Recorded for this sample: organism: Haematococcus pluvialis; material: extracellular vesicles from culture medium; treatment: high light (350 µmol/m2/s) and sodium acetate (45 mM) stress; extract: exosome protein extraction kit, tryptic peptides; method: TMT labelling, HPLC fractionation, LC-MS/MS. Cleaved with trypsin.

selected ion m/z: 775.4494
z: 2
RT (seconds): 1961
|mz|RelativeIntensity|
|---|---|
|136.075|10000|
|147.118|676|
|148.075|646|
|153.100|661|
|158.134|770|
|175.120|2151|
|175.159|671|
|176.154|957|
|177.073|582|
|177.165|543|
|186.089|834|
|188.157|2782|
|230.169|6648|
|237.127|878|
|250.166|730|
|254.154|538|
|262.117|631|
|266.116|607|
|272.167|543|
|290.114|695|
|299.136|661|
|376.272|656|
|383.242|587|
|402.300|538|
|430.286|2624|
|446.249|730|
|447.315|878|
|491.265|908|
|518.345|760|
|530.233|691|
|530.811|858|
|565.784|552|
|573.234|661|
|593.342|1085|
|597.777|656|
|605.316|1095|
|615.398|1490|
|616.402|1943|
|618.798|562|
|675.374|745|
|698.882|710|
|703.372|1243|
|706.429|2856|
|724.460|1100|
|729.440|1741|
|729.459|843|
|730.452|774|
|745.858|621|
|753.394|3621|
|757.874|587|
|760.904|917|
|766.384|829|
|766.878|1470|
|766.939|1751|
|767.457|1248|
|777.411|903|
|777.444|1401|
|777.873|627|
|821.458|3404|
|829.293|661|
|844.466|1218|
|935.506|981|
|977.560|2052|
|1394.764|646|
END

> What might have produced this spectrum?
[+229.1629]-SIYIDNPAAK[+229.1629]
Match confidence: 99%

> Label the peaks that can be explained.
136.075 immonium Y; 230.169 cleaved tag; 376.272 y1; 430.286 b2; 447.315 y2; 518.345 y3; 593.342 b3; 615.398 y4; 706.429 b4; 729.440 y5; 766.939 prec-NH3²⁺; 821.458 b5; 844.466 y6; 935.506 b6

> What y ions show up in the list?
y1, y2, y3, y4, y5 and y6.